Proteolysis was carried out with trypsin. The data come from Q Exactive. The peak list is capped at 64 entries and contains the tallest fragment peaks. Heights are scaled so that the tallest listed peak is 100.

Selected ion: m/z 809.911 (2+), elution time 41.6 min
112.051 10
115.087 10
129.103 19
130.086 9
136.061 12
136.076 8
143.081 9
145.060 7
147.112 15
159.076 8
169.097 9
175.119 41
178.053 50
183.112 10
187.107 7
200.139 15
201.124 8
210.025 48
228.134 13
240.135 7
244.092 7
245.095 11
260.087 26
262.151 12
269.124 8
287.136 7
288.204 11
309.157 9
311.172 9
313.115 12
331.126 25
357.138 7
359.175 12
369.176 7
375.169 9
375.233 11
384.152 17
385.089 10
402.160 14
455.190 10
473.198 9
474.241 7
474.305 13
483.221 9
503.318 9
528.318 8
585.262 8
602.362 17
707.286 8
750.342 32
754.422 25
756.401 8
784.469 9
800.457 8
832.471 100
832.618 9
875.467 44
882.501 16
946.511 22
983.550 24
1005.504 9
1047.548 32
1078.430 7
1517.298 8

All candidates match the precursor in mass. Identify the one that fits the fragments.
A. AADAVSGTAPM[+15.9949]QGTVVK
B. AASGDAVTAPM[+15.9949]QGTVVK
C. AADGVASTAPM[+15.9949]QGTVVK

B
Matched b and y ions: 6 for A, 8 for B and 6 for C.

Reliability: confident, 98%
Peaks accounted for: 115.087 a2 | 129.103 y1-H2O | 130.086 y1-NH3 | 143.081 b2 | 147.112 y1 | 244.092 int(GDA) | 260.087 int(SGD) | 269.124 b4-H2O | 287.136 b4 | 331.126 int(ASGD) | 384.152 b5-H2O | 402.160 b5 | 455.190 b6-H2O | 473.198 b6 | 503.318 y5 | 875.467 y8 | 882.501 y9-CH4SO | 983.550 y10-CH4SO | 1047.548 y10